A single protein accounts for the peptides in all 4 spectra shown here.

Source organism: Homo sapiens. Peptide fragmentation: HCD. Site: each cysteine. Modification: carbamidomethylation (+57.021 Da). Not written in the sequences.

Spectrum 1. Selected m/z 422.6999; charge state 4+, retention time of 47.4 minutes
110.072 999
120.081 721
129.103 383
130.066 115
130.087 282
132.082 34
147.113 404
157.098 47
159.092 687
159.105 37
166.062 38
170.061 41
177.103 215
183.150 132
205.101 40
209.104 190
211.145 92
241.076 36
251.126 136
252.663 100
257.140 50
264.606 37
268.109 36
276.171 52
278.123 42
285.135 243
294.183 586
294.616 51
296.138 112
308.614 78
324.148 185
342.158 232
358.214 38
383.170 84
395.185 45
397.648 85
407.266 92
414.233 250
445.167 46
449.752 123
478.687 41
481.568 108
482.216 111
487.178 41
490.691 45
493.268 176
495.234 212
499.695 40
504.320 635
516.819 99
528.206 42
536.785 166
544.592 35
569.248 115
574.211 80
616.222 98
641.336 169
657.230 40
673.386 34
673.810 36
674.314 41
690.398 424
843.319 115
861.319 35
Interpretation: (+42.01)-FHCESSAHWPIFK
Confidence: 99%
Assignments:
110.072 999 imm H
120.081 721 imm F
129.103 383 y1-H2O
130.066 115 ?
130.087 282 y1-NH3
132.082 34 ?
147.113 404 y1
157.098 47 ?
159.092 687 imm W
159.105 37 ?
166.062 38 ?
170.061 41 ?
177.103 215 ?
183.150 132 internal PI-CO
205.101 40 ?
209.104 190 internal AH
211.145 92 internal PI
241.076 36 ?
251.126 136 ?
252.663 100 y4++
257.140 50 ?
264.606 37 ?
268.109 36 ?
276.171 52 y2-H2O
278.123 42 ?
285.135 243 ?
294.183 586 y2
294.616 51 ?
296.138 112 internal SAH
308.614 78 b4++
324.148 185 internal HW
342.158 232 ?
358.214 38 internal PIF
383.170 84 internal SSAH
395.185 45 internal AHW
397.648 85 ?
407.266 92 y3
414.233 250 y6++
445.167 46 ?
449.752 123 y7++
478.687 41 ?
481.568 108 ?
482.216 111 internal SAHW
487.178 41 b3
490.691 45 b8-H2O++
493.268 176 y8++
495.234 212 ?
499.695 40 b8++
504.320 635 y4
516.819 99 ?
528.206 42 ?
536.785 166 y9++
544.592 35 ?
569.248 115 ?
574.211 80 ?
616.222 98 b4
641.336 169 ?
657.230 40 ?
673.386 34 ?
673.810 36 ?
674.314 41 ?
690.398 424 y5
843.319 115 b7-H2O
861.319 35 b7

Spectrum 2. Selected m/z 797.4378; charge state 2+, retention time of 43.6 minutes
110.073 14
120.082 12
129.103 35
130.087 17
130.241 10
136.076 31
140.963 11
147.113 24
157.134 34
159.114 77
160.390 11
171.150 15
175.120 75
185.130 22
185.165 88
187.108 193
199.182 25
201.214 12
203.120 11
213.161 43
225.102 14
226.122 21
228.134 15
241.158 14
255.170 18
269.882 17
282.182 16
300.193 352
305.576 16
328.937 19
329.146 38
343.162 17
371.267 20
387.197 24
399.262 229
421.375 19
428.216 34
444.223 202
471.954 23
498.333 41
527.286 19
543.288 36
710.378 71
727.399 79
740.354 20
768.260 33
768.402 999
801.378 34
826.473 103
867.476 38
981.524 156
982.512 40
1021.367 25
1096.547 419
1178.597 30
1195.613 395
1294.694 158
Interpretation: SVIVVDNVPQVGPDR
Confidence: 99%
Assignments:
110.073 14 ?
120.082 12 ?
129.103 35 ?
130.087 17 ?
130.241 10 ?
136.076 31 ?
140.963 11 ?
147.113 24 ?
157.134 34 ?
159.114 77 a2
160.390 11 ?
171.150 15 ?
175.120 75 y1
185.130 22 ?
185.165 88 internal VI-CO
187.108 193 b2
199.182 25 ?
201.214 12 ?
203.120 11 ?
213.161 43 internal VI
225.102 14 ?
226.122 21 internal PQ
228.134 15 internal QV
241.158 14 ?
255.170 18 ?
269.882 17 ?
282.182 16 b3-H2O
300.193 352 b3
305.576 16 ?
328.937 19 ?
329.146 38 internal VDN
343.162 17 ?
371.267 20 a4
387.197 24 y3
399.262 229 b4
421.375 19 ?
428.216 34 internal VVDN
444.223 202 y4
471.954 23 ?
498.333 41 b5
527.286 19 ?
543.288 36 y5
710.378 71 b7-NH3
727.399 79 b7
740.354 20 ?
768.260 33 ?
768.402 999 y7
801.378 34 ?
826.473 103 b8
867.476 38 y8
981.524 156 y9
982.512 40 ?
1021.367 25 ?
1096.547 419 y10
1178.597 30 y11-NH3
1195.613 395 y11
1294.694 158 y12

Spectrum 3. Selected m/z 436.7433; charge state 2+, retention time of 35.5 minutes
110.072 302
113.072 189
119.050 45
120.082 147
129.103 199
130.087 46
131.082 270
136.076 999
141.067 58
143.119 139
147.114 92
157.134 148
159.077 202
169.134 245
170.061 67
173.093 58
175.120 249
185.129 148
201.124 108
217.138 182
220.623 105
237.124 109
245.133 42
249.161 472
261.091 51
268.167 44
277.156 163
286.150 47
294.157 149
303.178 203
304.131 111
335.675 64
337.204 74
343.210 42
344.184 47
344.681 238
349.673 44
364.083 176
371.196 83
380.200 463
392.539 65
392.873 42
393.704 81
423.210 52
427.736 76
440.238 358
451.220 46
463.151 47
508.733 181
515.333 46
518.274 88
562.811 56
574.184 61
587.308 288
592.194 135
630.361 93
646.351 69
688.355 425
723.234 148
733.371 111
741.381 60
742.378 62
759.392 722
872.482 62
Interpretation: LATFHQR
Confidence: 99%
Assignments:
110.072 302 imm H
113.072 189 ?
119.050 45 ?
120.082 147 imm F
129.103 199 ?
130.087 46 ?
131.082 270 ?
136.076 999 ?
141.067 58 ?
143.119 139 ?
147.114 92 ?
157.134 148 a2
159.077 202 ?
169.134 245 ?
170.061 67 ?
173.093 58 internal AT
175.120 249 y1
185.129 148 b2
201.124 108 ?
217.138 182 ?
220.623 105 ?
237.124 109 ?
245.133 42 ?
249.161 472 ?
261.091 51 ?
268.167 44 b3-H2O
277.156 163 ?
286.150 47 y2-NH3
294.157 149 y4++
303.178 203 y2
304.131 111 ?
335.675 64 y5-H2O++
337.204 74 ?
343.210 42 ?
344.184 47 ?
344.681 238 y5++
349.673 44 ?
364.083 176 ?
371.196 83 y6-H2O++
380.200 463 y6++
392.539 65 ?
392.873 42 ?
393.704 81 ?
423.210 52 y3-NH3
427.736 76 precursor-H2O++
440.238 358 y3
451.220 46 ?
463.151 47 ?
508.733 181 ?
515.333 46 ?
518.274 88 ?
562.811 56 ?
574.184 61 ?
587.308 288 y4
592.194 135 ?
630.361 93 ?
646.351 69 ?
688.355 425 y5
723.234 148 ?
733.371 111 ?
741.381 60 y6-H2O
742.378 62 ?
759.392 722 y6
872.482 62 precursor

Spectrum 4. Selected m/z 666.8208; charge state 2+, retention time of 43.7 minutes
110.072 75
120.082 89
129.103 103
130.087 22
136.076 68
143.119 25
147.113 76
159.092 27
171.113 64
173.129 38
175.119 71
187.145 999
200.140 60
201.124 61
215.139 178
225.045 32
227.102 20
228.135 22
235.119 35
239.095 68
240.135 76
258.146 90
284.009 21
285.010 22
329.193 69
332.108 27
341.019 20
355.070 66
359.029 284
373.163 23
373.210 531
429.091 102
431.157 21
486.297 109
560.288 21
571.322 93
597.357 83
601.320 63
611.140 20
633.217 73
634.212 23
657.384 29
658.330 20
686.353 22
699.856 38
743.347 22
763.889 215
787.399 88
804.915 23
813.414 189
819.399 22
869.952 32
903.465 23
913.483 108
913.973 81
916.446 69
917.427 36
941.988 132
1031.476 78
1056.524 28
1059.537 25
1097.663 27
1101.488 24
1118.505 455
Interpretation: TISDEWDIPEK
Confidence: 99%
Assignments:
110.072 75 ?
120.082 89 ?
129.103 103 y1-H2O
130.087 22 y1-NH3
136.076 68 ?
143.119 25 ?
147.113 76 y1
159.092 27 imm W
171.113 64 ?
173.129 38 internal IS-CO
175.119 71 ?
187.145 999 a2
200.140 60 ?
201.124 61 internal IS
215.139 178 b2
225.045 32 ?
227.102 20 internal PE
228.135 22 ?
235.119 35 ?
239.095 68 ?
240.135 76 ?
258.146 90 y2-H2O
284.009 21 ?
285.010 22 ?
329.193 69 ?
332.108 27 internal SDE
341.019 20 ?
355.070 66 ?
359.029 284 ?
373.163 23 ?
373.210 531 y3
429.091 102 ?
431.157 21 internal DEW
486.297 109 y4
560.288 21 ?
571.322 93 ?
597.357 83 ?
601.320 63 y5
611.140 20 ?
633.217 73 ?
634.212 23 ?
657.384 29 ?
658.330 20 ?
686.353 22 ?
699.856 38 ?
743.347 22 ?
763.889 215 ?
787.399 88 y6
804.915 23 ?
813.414 189 ?
819.399 22 ?
869.952 32 ?
903.465 23 ?
913.483 108 ?
913.973 81 ?
916.446 69 y7
917.427 36 ?
941.988 132 ?
1031.476 78 y8
1056.524 28 ?
1059.537 25 ?
1097.663 27 ?
1101.488 24 y9-NH3
1118.505 455 y9

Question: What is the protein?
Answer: Eukaryotic translation initiation factor 3 subunit B (EIF3B, P55884).

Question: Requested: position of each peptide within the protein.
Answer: SVIVVDNVPQVGPDR (185-199), TISDEWDIPEK (274-284), LATFHQR (349-355), FHCESSAHWPIFK (418-430).

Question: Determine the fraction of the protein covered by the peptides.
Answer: 46 of 814 amino acid residues (6%).